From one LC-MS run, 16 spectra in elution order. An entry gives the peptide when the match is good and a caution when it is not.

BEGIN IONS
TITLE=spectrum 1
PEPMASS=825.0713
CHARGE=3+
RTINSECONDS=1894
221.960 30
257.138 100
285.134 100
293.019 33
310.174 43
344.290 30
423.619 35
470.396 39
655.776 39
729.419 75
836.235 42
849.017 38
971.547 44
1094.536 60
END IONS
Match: HFPGHGDTNADSHKELPVVTASR as its M+1 isotope
Certainty: low, 60%
Peaks accounted for: [(257.138, "a2"), (285.134, "b2"), (729.419, "y7"), (971.547, "y9"), (1094.536, "y21(2+)")]

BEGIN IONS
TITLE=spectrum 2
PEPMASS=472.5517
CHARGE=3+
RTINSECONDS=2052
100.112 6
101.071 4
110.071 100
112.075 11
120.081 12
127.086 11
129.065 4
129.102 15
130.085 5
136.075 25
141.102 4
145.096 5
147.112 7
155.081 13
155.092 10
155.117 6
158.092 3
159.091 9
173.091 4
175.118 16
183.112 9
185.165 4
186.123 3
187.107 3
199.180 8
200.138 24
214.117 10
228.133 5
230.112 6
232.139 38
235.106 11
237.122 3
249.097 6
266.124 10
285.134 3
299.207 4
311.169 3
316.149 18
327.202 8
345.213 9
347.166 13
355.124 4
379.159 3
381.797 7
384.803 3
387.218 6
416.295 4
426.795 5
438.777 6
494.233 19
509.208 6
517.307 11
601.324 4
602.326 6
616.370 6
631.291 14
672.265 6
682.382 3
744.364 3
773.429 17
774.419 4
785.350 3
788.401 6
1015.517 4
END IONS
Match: HQAGDYIHFN(deam)GR
Certainty: very high, 99%
Species: Nitrospira moscoviensis
Peaks accounted for: [(101.071, "immonium Q"), (110.071, "immonium H"), (120.081, "immonium F"), (129.065, "internal AG"), (136.075, "immonium Y"), (158.092, "y1-17"), (175.118, "y1"), (232.139, "y2"), (249.097, "b2-17"), (266.124, "b2"), (285.134, "internal HF"), (316.149, "y5(2+)"), (347.166, "y3"), (494.233, "y4"), (509.208, "b5"), (631.291, "y5"), (672.265, "b6"), (785.350, "b7")]

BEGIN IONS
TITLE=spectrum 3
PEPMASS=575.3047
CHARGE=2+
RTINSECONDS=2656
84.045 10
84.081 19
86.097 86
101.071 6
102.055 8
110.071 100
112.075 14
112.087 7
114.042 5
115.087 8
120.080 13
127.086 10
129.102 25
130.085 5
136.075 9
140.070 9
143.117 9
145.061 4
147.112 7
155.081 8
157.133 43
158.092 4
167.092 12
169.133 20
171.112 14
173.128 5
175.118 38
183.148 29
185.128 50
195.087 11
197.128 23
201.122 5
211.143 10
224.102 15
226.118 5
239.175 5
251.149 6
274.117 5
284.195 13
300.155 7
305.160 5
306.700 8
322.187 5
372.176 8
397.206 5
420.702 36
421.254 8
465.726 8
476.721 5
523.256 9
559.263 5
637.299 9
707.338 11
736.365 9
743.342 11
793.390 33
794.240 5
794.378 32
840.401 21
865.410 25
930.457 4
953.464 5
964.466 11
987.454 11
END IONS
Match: ALVASGNDVFR as its M+1 isotope
Certainty: very high, 99%
Species: Nitrospira moscoviensis
Peaks accounted for: [(86.097, "immonium L/I"), (112.087, "immonium R-17"), (120.080, "immonium F"), (157.133, "a2"), (158.092, "y1-17"), (175.118, "y1"), (185.128, "b2"), (284.195, "b3"), (305.160, "y2-17"), (322.187, "y2"), (421.254, "y3"), (707.338, "y6"), (794.378, "y7"), (865.410, "y8"), (964.466, "y9")]

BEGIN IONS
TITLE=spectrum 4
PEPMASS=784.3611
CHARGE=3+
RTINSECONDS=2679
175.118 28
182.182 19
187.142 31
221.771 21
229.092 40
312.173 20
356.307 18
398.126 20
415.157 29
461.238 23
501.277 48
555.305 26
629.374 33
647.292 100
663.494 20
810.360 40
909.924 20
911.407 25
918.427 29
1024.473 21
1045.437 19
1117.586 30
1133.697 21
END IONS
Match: NNGEVESC(cam)GDAVGFHFKPTQR as its M+2 isotope
Certainty: high, 90%
Species: Nitrospira moscoviensis
Peaks accounted for: [(175.118, "y1"), (229.092, "b2"), (398.126, "b4-17"), (415.157, "b4"), (501.277, "y4"), (629.374, "y5"), (918.427, "y16(2+)"), (1117.586, "y9")]

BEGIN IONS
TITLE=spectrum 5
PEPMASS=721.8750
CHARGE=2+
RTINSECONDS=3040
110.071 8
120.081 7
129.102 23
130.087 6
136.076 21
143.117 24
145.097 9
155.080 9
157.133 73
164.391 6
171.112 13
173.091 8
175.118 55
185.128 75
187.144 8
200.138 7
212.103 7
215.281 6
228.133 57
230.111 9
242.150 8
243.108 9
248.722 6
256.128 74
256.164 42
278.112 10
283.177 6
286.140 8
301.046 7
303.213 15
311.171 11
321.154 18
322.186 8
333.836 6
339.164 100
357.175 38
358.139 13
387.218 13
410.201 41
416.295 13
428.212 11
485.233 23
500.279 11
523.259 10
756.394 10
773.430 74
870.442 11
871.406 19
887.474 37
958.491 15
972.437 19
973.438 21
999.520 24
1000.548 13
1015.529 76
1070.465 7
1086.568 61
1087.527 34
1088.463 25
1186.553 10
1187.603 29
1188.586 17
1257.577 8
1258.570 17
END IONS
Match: (fo)-NITAGANPMEIKR
Certainty: high, 90%
Species: Nitrospira moscoviensis
Peaks accounted for: [(145.097, "internal TA-28"), (155.080, "internal TA-18"), (173.091, "internal TA"), (175.118, "y1"), (212.103, "internal NP"), (228.133, "a2"), (230.111, "internal TAG"), (243.108, "internal GAN"), (256.128, "b2"), (303.213, "y2"), (339.164, "b3-18"), (357.175, "b3"), (358.139, "internal PME"), (387.218, "y6(2+)"), (410.201, "b4-18"), (416.295, "y3"), (428.212, "b4"), (485.233, "b5"), (773.430, "y6"), (870.442, "y7-17"), (887.474, "y7"), (1015.529, "y9"), (1086.568, "y10")]

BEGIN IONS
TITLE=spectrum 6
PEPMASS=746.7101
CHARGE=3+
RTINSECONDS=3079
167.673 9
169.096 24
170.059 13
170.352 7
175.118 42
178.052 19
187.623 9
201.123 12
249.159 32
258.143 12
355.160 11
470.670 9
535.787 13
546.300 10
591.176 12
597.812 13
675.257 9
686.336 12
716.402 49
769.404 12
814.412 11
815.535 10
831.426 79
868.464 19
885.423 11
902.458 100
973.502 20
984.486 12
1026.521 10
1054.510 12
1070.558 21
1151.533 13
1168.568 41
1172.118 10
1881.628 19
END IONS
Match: YILNHQVDANPAAN(deam)GLQTAAR
Certainty: high, 90%
Species: Nitrospira moscoviensis
Peaks accounted for: [(169.096, "internal PA"), (175.118, "y1"), (249.159, "a2"), (355.160, "internal PAAN(deam)"), (535.787, "y11(2+)"), (546.300, "y5"), (716.402, "y7"), (769.404, "b6"), (814.412, "y8-17"), (831.426, "y8"), (868.464, "b7"), (902.458, "y9"), (973.502, "y10"), (1070.558, "y11"), (1151.533, "b10-17"), (1168.568, "b10")]

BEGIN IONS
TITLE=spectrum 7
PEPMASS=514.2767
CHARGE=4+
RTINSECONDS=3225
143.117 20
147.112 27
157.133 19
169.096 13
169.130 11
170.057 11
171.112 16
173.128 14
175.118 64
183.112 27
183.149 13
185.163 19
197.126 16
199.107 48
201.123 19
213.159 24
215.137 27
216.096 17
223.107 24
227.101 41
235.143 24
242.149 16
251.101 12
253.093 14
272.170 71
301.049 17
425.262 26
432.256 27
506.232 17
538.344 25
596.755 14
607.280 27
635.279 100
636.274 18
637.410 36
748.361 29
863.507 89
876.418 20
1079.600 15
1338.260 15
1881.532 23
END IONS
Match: REGYELQVSQPEVILHR as its M+1 isotope
Certainty: very high, 99%
Species: Nitrospira moscoviensis
Peaks accounted for: [(175.118, "y1"), (425.262, "y3"), (432.256, "y7(2+)"), (506.232, "b4"), (538.344, "y4"), (607.280, "a5"), (635.279, "b5"), (637.410, "y5"), (748.361, "b6"), (863.507, "y7"), (876.418, "b7")]

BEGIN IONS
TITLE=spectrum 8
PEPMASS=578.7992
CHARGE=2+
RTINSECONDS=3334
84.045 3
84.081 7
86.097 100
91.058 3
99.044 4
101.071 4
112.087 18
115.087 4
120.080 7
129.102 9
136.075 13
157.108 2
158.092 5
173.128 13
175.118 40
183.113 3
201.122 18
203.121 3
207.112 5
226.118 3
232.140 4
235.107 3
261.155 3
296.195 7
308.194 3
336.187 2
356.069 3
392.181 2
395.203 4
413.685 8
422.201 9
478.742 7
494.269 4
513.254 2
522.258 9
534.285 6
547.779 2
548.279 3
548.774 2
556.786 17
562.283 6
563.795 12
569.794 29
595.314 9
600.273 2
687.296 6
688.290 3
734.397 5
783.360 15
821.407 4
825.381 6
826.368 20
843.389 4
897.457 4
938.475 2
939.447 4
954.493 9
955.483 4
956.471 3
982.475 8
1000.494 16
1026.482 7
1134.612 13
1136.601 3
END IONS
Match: LSLPETVYGR plus a sodium ion in place of a proton (+21.982 Da), site not determined
Certainty: high, 90%
Species: Nitrospira moscoviensis
Peaks accounted for: [(86.097, "immonium L/I"), (112.087, "immonium R-17"), (136.075, "immonium Y"), (157.108, "y1-18"), (158.092, "y1-17"), (173.128, "a2"), (175.118, "y1"), (183.113, "b2-18"), (201.122, "b2"), (232.140, "y2"), (296.195, "b3-18"), (395.203, "y3"), (413.685, "y7-17(2+)"), (422.201, "y7(2+)"), (478.742, "y8(2+)"), (494.269, "y4"), (513.254, "y9-18(2+)"), (522.258, "y9(2+)"), (534.285, "a5"), (562.283, "b5"), (569.794, "prec-18(2+)"), (595.314, "y5"), (825.381, "y7-18"), (826.368, "y7-17"), (843.389, "y7"), (938.475, "y8-18"), (939.447, "y8-17"), (954.493, "a9"), (956.471, "y8"), (982.475, "b9"), (1026.482, "y9-17")]

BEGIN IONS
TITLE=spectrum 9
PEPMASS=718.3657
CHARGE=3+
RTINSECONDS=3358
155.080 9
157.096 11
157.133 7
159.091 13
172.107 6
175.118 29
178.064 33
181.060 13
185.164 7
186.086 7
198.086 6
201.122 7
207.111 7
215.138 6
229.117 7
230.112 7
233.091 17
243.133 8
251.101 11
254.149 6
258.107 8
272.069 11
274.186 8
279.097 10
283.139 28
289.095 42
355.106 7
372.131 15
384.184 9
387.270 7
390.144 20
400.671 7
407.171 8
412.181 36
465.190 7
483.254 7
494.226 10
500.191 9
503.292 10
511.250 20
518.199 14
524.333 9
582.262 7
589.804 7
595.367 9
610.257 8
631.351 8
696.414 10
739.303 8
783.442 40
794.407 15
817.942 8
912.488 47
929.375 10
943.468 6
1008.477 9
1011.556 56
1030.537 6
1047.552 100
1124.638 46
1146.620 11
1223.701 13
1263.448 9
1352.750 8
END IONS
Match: C(cam)QTQPGQEVIVESTAHIVR as its M+1 isotope
Certainty: very high, 99%
Species: Nitrospira moscoviensis
Peaks accounted for: [(155.080, "internal PG"), (175.118, "y1"), (186.086, "internal GQ"), (201.122, "internal EV-28"), (229.117, "internal EV"), (230.112, "internal QT"), (258.107, "internal QE"), (272.069, "b2-17"), (274.186, "y2"), (283.139, "internal QPG"), (289.095, "b2"), (372.131, "b3-18"), (384.184, "internal TQPG"), (387.270, "y3"), (390.144, "b3"), (412.181, "internal PGQE"), (500.191, "b4-18"), (511.250, "internal PGQEV"), (518.199, "b4"), (524.333, "y4"), (595.367, "y5"), (696.414, "y6"), (783.442, "y7"), (817.942, "y15(2+)"), (912.488, "y8"), (929.375, "b8"), (1011.556, "y9"), (1124.638, "y10"), (1223.701, "y11"), (1352.750, "y12")]

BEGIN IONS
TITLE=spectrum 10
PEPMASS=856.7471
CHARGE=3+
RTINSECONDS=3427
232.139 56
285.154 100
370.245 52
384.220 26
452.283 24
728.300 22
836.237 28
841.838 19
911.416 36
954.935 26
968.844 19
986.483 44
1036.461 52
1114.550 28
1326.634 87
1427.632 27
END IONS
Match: IGNLVYSPSSSHPDQPVNLSEN(deam)GR
Certainty: high, 85%
Species: Nitrospira moscoviensis
Peaks accounted for: [(232.139, "y2"), (285.154, "b3"), (384.220, "internal GNLV"), (911.416, "y17(2+)"), (954.935, "y18(2+)"), (986.483, "y9"), (1036.461, "y19(2+)"), (1114.550, "y10")]

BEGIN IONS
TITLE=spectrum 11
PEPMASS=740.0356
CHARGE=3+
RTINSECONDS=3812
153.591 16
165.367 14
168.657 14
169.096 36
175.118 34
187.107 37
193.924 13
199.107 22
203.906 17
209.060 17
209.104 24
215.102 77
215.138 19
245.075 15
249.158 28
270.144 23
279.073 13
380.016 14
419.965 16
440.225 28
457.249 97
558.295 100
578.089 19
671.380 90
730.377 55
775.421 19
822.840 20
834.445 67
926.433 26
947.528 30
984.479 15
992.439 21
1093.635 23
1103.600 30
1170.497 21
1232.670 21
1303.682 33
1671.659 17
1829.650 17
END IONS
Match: VDEPTAYHAEGVLYLTPNAR as its M+2 isotope
Certainty: very high, 99%
Species: Nitrospira moscoviensis
Peaks accounted for: [(175.118, "y1"), (187.107, "a2"), (199.107, "internal PT"), (209.104, "internal HA"), (215.102, "b2"), (215.138, "internal LT"), (245.075, "internal DE"), (270.144, "internal PTA"), (440.225, "y4-17"), (457.249, "y4"), (558.295, "y5"), (671.380, "y6"), (834.445, "y7"), (947.528, "y8"), (1170.497, "b11"), (1232.670, "y11"), (1303.682, "y12")]

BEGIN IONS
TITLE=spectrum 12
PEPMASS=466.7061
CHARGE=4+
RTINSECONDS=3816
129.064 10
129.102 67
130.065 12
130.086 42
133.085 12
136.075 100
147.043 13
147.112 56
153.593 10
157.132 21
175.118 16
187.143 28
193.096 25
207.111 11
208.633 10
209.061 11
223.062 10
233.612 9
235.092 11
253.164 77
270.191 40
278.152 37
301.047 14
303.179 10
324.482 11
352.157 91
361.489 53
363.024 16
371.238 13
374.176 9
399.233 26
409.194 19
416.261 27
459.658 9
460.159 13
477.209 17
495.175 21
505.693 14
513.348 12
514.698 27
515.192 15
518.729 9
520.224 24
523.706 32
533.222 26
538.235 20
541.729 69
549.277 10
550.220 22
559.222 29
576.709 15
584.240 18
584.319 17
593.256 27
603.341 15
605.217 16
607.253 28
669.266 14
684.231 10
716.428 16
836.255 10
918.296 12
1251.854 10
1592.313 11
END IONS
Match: LREQGYAPEMIEMMK + a calcium ion in place of two protons (+37.947 Da) (site open)
Certainty: high, 90%
Peaks accounted for: [(129.102, "y1-18"), (130.086, "y1-17"), (136.075, "immonium Y"), (147.112, "y1"), (253.164, "b2-17"), (270.191, "b2"), (278.152, "y2"), (371.238, "a3"), (374.176, "internal MIE"), (399.233, "b3"), (409.194, "y3"), (514.698, "y8-18(2+)"), (515.192, "y8-17(2+)"), (520.224, "y4-18"), (523.706, "y8(2+)"), (533.222, "b9-17(2+)"), (538.235, "y4"), (541.729, "b9(2+)"), (550.220, "y9-18(2+)"), (559.222, "y9(2+)"), (584.240, "y14(3+)"), (584.319, "b5"), (607.253, "b10(2+)"), (669.266, "y11(2+)")]

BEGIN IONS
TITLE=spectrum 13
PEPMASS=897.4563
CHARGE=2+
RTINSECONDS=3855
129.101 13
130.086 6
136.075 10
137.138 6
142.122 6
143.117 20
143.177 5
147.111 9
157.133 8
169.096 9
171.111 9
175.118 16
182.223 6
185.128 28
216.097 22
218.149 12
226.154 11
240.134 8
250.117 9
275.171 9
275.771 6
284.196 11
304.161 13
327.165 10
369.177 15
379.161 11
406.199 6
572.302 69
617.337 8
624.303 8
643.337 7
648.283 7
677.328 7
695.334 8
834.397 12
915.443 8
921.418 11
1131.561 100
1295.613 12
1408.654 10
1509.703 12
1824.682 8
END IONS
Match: IAVTNYPLSSLSNEER as its M+1 isotope
Certainty: very high, 99%
Species: Nitrospira moscoviensis
Peaks accounted for: [(136.075, "immonium Y"), (157.133, "a2"), (175.118, "y1"), (185.128, "b2"), (284.196, "b3"), (304.161, "y2"), (379.161, "internal TNY"), (834.397, "y7"), (921.418, "y8"), (1131.561, "y10"), (1408.654, "y12"), (1509.703, "y13")]

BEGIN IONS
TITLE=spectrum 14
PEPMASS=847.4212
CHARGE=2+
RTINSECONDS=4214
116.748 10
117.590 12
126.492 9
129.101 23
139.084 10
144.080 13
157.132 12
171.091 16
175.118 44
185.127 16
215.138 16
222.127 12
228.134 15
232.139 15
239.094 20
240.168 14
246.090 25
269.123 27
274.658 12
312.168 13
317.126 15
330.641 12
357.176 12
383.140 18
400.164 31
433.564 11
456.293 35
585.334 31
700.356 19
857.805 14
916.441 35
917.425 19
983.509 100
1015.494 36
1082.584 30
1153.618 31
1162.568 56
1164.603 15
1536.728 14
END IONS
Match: MNATIFVTDDEPAIR as its M+1 isotope
Certainty: high, 90%
Species: Nitrospira moscoviensis
Peaks accounted for: [(175.118, "y1"), (246.090, "b2"), (317.126, "b3"), (400.164, "b4-18"), (456.293, "y4"), (585.334, "y5"), (700.356, "y6"), (916.441, "y8"), (1015.494, "y9"), (1162.568, "y10")]

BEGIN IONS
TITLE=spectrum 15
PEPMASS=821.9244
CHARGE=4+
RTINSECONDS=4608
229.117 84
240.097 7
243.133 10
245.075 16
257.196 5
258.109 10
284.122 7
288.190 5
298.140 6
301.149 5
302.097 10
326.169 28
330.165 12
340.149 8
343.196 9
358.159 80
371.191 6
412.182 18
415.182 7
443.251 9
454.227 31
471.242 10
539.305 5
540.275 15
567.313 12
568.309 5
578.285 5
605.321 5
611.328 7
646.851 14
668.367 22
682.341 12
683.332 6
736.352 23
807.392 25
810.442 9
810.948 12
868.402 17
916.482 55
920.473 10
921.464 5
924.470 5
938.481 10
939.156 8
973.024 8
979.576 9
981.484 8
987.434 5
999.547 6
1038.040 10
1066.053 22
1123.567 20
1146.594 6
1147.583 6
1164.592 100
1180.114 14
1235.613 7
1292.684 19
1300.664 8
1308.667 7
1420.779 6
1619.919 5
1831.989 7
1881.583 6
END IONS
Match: LDELPVEQIDGEIPDAQKKPFLAGTGTSGTR as its M+2 isotope
Certainty: very high, 99%
Species: Nitrospira moscoviensis
Peaks accounted for: [(229.117, "b2"), (240.097, "internal EQ-18"), (243.133, "internal EL"), (245.075, "internal DE"), (257.196, "internal KK"), (258.109, "internal EQ"), (284.122, "internal PDA"), (302.097, "internal DGE"), (326.169, "internal PVE"), (330.165, "a3"), (340.149, "b3-18"), (343.196, "internal LAGT"), (358.159, "b3"), (371.191, "internal EQI"), (412.182, "internal PDAQ"), (415.182, "internal IDGE"), (443.251, "a4"), (454.227, "internal PVEQ"), (471.242, "b4"), (540.275, "internal PDAQK"), (567.313, "internal PVEQI"), (578.285, "y6"), (611.328, "y18(3+)"), (646.851, "y13(2+)"), (668.367, "internal PDAQKK"), (682.341, "internal PVEQID"), (736.352, "y8"), (807.392, "y9"), (810.442, "y16(2+)"), (810.948, "y16(2+)+i"), (916.482, "y18(2+)"), (920.473, "y10"), (921.464, "b26(3+)"), (924.470, "b8"), (973.024, "y19(2+)"), (1066.053, "y21(2+)"), (1123.567, "y22(2+)"), (1146.594, "y12-18"), (1164.592, "y12"), (1180.114, "y23(2+)"), (1235.613, "y24-17(2+)"), (1292.684, "y13"), (1308.667, "y25(2+)"), (1420.779, "y14")]

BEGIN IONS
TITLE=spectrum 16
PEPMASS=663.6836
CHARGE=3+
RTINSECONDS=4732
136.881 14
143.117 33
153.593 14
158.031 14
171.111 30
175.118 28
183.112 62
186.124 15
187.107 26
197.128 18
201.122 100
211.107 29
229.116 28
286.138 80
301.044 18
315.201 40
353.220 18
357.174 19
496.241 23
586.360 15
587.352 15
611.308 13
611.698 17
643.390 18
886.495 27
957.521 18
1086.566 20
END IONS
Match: EVGLDVAAFEAGLESGKPAK as its M+1 isotope
Certainty: high, 90%
Species: Nitrospira moscoviensis
Peaks accounted for: [(143.117, "internal GL-28"), (171.111, "internal GL"), (186.124, "internal GK"), (201.122, "a2"), (211.107, "b2-18"), (229.116, "b2"), (286.138, "b3"), (315.201, "y3"), (357.174, "internal DVAA"), (496.241, "b5-18"), (587.352, "y6"), (886.495, "y9"), (957.521, "y10"), (1086.566, "y11")]

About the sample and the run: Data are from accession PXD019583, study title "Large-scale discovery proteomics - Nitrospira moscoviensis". Origin (species): Nitrospira moscoviensis. The sample: run type: fraction series; strain: M-1; genome: NZ_CP011801.1; material: cells; medium: NOB mineral salts medium with nitrite; setting: membrane bioreactor, steady state; extract: soluble protein fraction, high pH reversed-phase fractionated; fraction: high pH fraction 4. Enzymatic digestion was performed using trypsin. Acquisition instrument: Q Exactive.